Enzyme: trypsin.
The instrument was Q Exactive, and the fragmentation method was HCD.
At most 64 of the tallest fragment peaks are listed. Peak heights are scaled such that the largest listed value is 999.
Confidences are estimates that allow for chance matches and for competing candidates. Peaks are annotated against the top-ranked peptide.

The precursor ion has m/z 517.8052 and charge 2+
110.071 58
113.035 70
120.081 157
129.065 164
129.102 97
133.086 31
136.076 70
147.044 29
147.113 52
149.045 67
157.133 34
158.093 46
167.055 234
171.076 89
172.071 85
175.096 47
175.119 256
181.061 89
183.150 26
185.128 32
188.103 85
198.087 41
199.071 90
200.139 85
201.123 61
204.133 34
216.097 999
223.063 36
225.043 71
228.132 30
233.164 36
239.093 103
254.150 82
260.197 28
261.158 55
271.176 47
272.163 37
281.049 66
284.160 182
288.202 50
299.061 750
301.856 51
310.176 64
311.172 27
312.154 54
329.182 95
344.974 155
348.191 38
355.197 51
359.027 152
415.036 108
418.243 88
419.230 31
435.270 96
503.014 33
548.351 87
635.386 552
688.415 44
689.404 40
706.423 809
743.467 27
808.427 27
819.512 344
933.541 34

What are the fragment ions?
b2 (216.10), y6 (706.42), y5 (635.39), y7 (819.51), y1 (175.12), imm. F (120.08), y3 (435.27), b3 (329.18), b2-NH3 (199.07), y3-NH3 (418.24), y4 (548.35), int. NI-CO (200.14), a2 (188.10), int. SI (201.12), int. IF (261.16), b3-NH3 (312.15), y2 (288.20), y2-NH3 (271.18), y1-NH3 (158.09), y6-H2O (688.42), b2-H2O (198.09), y6-NH3 (689.40), int. SIF (348.19), int. IF-CO (233.16), int. IA-CO (157.13), y8 (933.54), int. IA (185.13), int. ASIF (419.23), int. NI (228.13), b3-H2O (311.17)

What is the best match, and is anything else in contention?
TNIASIFIR
How sure: almost certain, 99%

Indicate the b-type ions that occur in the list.
b2 and b3.

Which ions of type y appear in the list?
y1, y2, y3, y4, y5, y6, y7 and y8.